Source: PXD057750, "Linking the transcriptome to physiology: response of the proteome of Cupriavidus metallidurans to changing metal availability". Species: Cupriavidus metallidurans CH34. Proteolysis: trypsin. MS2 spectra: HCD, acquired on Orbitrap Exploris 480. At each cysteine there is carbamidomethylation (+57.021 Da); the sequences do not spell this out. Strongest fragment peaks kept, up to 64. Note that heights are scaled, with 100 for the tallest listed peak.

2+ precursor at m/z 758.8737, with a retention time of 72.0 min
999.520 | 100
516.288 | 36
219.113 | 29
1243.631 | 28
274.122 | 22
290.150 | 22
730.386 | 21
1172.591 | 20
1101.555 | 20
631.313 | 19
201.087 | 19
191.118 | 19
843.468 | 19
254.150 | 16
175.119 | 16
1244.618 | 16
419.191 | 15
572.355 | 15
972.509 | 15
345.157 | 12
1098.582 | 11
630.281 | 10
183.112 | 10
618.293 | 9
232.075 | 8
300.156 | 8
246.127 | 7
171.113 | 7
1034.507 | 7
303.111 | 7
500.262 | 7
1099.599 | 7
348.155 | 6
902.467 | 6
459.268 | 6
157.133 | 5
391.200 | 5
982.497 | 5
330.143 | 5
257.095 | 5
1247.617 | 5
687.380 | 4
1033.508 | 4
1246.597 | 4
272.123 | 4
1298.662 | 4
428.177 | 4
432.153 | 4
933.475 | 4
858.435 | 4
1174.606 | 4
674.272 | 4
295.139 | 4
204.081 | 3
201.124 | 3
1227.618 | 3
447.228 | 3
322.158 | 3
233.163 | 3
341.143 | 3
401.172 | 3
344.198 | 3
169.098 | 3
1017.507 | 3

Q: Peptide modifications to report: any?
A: Modifications to report: none.

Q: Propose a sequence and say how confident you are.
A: LCAAEELVDGGAGVR [very strong, 99%]

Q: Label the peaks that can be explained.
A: 175.119 (y1) | 246.127 (a2) | 272.123 (int(AAE)) | 274.122 (b2) | 303.111 (int(CAA)) | 345.157 (b3) | 432.153 (int(CAAE)) | 459.268 (y5) | 516.288 (y6) | 631.313 (y7) | 730.386 (y8) | 843.468 (y9) | 972.509 (y10) | 1101.555 (y11) | 1172.591 (y12) | 1243.631 (y13)

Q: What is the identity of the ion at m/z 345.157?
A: You are looking at b3 at m/z 345.157, which corresponds to the first 3 residues (LCA), charge 1+.

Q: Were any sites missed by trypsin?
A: No missed cleavages.

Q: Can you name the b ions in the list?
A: b2 and b3.

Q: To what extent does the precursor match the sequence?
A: Calc. m/z 758.8748, error -1.5 ppm.